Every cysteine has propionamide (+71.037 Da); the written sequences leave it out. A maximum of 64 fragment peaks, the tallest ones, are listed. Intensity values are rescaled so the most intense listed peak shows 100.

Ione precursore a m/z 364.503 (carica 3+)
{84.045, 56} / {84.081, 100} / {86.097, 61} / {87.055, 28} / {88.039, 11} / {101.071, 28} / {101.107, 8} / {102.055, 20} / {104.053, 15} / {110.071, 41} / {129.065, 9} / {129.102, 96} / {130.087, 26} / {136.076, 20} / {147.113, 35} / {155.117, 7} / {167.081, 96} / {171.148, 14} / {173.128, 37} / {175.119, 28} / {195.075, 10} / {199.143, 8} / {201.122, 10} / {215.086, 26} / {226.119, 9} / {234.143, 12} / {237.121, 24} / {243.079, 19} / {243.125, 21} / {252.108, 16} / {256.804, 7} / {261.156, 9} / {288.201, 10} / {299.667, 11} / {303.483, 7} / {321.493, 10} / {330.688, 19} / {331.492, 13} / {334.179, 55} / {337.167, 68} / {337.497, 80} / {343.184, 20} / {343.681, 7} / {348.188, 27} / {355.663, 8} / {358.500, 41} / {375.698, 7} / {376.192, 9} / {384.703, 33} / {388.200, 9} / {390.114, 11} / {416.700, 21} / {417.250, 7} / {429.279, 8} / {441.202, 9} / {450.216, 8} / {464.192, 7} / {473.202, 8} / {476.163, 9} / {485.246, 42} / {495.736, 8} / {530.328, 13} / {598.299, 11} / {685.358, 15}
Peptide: QMM(ox)SIHNSK
Probability correct: 0.99
Alternatives: none close
Modifications: oxidation on M3
Elemental formula: C43H74N14O15S2
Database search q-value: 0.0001
Precursor neutral mass: 1090.487 Da
Residues the ladder does not order: Q1-M2
Interpreted peaks:
84.045,Q-NH3 immonium
84.081,K-NH3 immonium
86.097,L/I immonium
87.055,N immonium
101.071,a_1
101.107,K immonium
104.053,M immonium
110.071,H immonium
129.102,y_1-H2O
130.087,y_1-NH3
147.113,y_1
234.143,y_2
243.079,b_2-NH3
243.125,y_4(2+)
299.667,y_5(2+)
334.179,y_6-H2O(2+)
343.184,y_6(2+)
348.188,y_3
358.500,p-H2O(3+)
384.703,y_7-CH4SO(2+)
390.114,b_3-NH3
416.700,y_7(2+)
464.192,b_8-H2O(2+)
473.202,b_8(2+)
476.163,b_4-H2O
485.246,y_4
685.358,y_6

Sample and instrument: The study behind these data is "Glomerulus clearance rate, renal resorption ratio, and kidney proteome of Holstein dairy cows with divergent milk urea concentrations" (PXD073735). The sample is from Bos taurus. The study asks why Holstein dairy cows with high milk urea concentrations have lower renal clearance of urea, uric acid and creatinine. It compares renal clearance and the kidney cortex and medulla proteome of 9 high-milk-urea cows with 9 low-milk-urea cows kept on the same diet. Recorded for this sample: strain: German Holstein; material: kidney cortex and medulla; medium: total mixed ration, 15% crude protein. Proteins were proteolysed with trypsin. Instrument | Q Exactive HF.